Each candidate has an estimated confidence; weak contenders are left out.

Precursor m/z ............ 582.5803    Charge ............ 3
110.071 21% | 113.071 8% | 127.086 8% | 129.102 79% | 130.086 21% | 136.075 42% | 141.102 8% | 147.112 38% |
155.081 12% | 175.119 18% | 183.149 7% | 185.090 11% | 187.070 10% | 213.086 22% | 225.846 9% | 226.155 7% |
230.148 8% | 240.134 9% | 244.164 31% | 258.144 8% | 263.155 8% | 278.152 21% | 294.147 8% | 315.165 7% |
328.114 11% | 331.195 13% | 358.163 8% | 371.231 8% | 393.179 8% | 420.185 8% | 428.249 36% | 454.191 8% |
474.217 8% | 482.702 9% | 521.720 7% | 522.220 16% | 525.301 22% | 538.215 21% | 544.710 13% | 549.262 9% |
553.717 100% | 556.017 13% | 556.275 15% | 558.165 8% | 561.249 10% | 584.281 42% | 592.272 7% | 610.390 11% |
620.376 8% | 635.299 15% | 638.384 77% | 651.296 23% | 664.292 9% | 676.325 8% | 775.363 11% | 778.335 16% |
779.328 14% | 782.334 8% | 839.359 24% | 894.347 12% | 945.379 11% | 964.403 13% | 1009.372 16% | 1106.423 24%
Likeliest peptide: NDKYAGEEGM[+15.9949]IEDMK
P(correct): 0.95
Modifications: oxidation on M10
Precursor error: -5.3 ppm
Bond coverage: 9 of 14
Source protein: Protein polybromo-1 (PBRM1, Q86U86)
Order not shown by the fragments: N1-A5, G6-E7
Assigned peaks: 129.102 = y1-H2O, 130.086 = y1-NH3, 136.075 = imm. Y, 147.112 = y1, 278.152 = y2, 393.179 = y3, 420.185 = y7^2, 454.191 = b8^2, 482.702 = b9^2, 522.220 = y4, 561.249 = p-CH4SO^3, 592.272 = b5, 635.299 = y5, 775.363 = y7-CH4SO, 778.335 = b7, 782.334 = y6, 839.359 = y7, 964.403 = b9

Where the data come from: Taxonomy: Homo sapiens. Conditions of this sample: strain: Expi293F; material: purified recombinant PBAF complex bound to acetylated nucleosome; treatment: DSS cross-linking with ADP-BeF3. The proteins had been digested by trypsin. Mass spectrometer Q Exactive, fragmentation HCD.